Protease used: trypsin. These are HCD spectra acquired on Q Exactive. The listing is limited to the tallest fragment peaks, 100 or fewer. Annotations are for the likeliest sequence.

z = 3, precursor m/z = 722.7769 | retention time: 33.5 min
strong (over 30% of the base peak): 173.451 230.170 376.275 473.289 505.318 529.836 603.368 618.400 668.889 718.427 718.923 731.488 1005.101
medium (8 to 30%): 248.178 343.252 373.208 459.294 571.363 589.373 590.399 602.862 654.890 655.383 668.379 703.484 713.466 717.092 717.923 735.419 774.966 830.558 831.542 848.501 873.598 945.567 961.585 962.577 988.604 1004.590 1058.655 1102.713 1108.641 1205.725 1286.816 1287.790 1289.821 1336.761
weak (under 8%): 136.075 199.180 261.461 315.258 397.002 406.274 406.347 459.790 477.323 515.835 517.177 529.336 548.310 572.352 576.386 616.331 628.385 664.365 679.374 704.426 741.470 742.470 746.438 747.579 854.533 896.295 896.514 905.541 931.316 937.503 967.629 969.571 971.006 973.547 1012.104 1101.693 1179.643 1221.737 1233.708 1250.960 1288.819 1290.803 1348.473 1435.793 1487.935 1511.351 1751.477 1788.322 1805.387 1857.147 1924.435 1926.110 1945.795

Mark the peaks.
| m/z | ion |
|---|---|
| 376.275 | y1 +K(tmt) |
| 505.318 | y2 +E |
| 618.400 | y3 +I |
| 731.488 | y4 +L |
| 830.558 | y5 +V |
| 961.585 | y6 +M |
| 1221.737 | y8 +LF |
| 945.567 | b4 |
| 473.289 | b4++ |
| 1058.655 | b5 +L |
| 529.836 | b5++ |
| 1205.725 | b6 +F |
| 603.368 | b6++ |
| 1336.761 | b7 +M |
| 668.889 | b7++ |
| 718.427 | b8++ +V |
| 774.966 | b9++ +L |
| 713.466 | y4-H2O |
| 602.862 | y8-NH3++ |
| 717.923 | y10-NH3++ |
| 717.092 | parent-NH3+++ |
| 230.170 | intact tag |
| 718.923 | b8++ isotope |

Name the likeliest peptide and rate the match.
(tmt)-QK(tmt)TELFMVLIEK(tmt)
Probability: 99%
Close rivals: nothing close

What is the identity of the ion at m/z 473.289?
The peak at m/z 473.289 is b4++: the first 4 residues (QKTE), charge 2+.